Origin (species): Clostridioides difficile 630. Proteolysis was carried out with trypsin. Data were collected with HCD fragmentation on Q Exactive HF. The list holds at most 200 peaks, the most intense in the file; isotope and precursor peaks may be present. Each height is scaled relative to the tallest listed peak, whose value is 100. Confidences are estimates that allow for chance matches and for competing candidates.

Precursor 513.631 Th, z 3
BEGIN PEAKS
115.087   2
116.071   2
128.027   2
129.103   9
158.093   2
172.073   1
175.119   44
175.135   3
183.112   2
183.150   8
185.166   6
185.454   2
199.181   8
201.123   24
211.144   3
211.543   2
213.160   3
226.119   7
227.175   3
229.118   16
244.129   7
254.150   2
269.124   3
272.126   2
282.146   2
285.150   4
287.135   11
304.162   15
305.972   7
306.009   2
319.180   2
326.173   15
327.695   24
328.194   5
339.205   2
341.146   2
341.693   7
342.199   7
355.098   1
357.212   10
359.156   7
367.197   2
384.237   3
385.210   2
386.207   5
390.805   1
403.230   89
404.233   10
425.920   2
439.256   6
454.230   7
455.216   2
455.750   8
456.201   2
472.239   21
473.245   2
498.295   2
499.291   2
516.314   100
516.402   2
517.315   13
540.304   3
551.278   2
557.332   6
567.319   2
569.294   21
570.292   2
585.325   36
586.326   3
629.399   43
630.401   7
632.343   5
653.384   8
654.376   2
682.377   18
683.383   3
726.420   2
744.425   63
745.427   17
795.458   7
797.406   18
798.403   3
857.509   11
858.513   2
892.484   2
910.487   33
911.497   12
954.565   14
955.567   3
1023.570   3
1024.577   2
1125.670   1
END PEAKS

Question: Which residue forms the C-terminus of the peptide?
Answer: Arginine [R].

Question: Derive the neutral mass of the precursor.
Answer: Evaluating 3 × (m/z − 1.00728) gives 1537.871 Da.

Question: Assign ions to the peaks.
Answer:
175.119  y1
304.162  y2
403.230  y3
516.314  y4
629.399  y5
744.425  y6
857.509  y7
954.565  y8
229.118  b2
357.212  b3
472.239  b4
585.325  b5
682.377  b6
341.693  b6++
795.458  b7
910.487  b8
455.750  b8++
1023.570  b9
158.093  y1-NH3
287.135  y2-NH3
386.207  y3-NH3
499.291  y4-NH3
726.420  y6-H2O
339.205  b3-H2O
454.230  b4-H2O
455.216  b4-NH3
567.319  b5-H2O
892.484  b8-H2O
201.123  a2
557.332  a5
183.150  int(LP-CO)
185.166  int(LV-CO)
199.181  int(IL-CO)
211.144  int(LP)
213.160  int(LV)
227.175  int(IL)
244.129  int(DK)
326.173  int(DLP)
359.156  int(DKD)
439.256  int(DLPL)
404.233  y3 13C
473.245  b4 13C
517.315  y4 13C
586.326  b5 13C
630.401  y5 13C
683.383  b6 13C
745.427  y6 13C
858.513  y7 13C
911.497  b8 13C
955.567  y8 13C
1024.577  b9 13C

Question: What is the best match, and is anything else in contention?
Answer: IDKDLPLDILVER (0.99)

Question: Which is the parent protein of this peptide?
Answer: Methionine synthase (CD630_35960, Q181J6), residues 586 to 598.

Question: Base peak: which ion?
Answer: Identity of m/z 516.314: y4 - the last 4 residues (LVER), charge 1+.